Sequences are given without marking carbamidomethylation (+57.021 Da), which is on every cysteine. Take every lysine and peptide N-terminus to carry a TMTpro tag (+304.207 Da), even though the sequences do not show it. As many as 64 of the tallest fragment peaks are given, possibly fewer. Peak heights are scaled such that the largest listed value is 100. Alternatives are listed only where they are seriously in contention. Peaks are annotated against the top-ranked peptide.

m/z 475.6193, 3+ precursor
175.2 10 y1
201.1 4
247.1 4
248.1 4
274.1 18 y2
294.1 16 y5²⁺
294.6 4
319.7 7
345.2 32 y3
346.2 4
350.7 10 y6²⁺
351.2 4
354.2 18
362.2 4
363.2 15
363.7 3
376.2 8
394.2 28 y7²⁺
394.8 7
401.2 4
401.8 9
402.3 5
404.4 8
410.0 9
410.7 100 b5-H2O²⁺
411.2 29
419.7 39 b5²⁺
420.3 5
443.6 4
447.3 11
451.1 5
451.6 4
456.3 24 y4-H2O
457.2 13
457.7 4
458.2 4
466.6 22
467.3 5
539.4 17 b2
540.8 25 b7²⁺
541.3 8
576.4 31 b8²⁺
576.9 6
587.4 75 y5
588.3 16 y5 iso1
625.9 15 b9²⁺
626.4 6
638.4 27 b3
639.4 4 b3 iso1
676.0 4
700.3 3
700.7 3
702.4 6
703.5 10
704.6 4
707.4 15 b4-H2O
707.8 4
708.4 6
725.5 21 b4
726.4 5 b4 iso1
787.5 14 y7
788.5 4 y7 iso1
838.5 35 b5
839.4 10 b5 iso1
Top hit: YAVSLIEAVR
Confidence in the match: 0.99
Formula: C59[13C]7H110N14[15N]2O18 | Calculated mass: 1423.8360 Da | Error: +0.1 ppm | Matched intensity: 68% | Bond coverage: 7 of 9 | Measured neutral mass: 1423.836 Da | Stretches of unproven order: Y1-A2, I6-E7

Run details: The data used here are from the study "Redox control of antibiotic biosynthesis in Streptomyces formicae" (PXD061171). This one is from Streptomyces formicae. Sample conditions: material: whole-cell biomass; medium: SFM agar; time: 5 days growth. enzyme=trypsin. For these measurements the instrument was Orbitrap Eclipse and fragmentation was done by CID. The fragment scans are low resolution (about ±0.5 m/z).